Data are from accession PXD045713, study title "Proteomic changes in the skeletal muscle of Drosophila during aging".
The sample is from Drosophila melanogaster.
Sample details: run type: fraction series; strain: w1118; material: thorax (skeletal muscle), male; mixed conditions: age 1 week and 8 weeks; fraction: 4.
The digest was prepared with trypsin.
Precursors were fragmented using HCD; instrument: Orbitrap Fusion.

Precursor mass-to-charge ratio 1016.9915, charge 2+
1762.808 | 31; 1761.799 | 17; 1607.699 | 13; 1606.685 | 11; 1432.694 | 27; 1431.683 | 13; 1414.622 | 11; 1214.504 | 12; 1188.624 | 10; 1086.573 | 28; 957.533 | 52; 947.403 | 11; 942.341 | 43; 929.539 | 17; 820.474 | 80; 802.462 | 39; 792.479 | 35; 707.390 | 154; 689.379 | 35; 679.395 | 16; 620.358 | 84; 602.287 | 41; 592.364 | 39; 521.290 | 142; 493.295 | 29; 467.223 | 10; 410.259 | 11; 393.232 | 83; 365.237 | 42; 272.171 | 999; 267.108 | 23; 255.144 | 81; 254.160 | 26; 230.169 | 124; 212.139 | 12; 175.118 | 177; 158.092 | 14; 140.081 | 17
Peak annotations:
  175.118 y_1
  272.171 y_2
  602.287 y_5
  947.403 y_8
  393.232 b_1
  521.290 b_2
  620.358 b_3
  707.390 b_4
  820.474 b_5
  957.533 b_6
  1086.573 b_7
  1431.683 b_10
  1761.799 b_13
  158.092 y_1-NH3
  254.160 y_2-H2O
  255.144 y_2-NH3
  689.379 b_4-H2O
  802.462 b_5-H2O
  365.237 a_1
  493.295 a_2
  592.364 a_3
  679.395 a_4
  792.479 a_5
  929.539 a_6
  267.108 internal HE
  467.223 internal SIHE
  230.169 tag ion
  1762.808 b_13 isotope
Top hit: (+229.16)-YQVSIHETEDTNDPR
Posterior probability: 0.99
Close rivals: none found
Theoretical neutral mass: 2031.9701 Da | Mass error: -0.8 ppm | Matched intensity: 94% | Bonds covered: 10 of 14 | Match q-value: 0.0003 | Precursor neutral mass: 2031.968 Da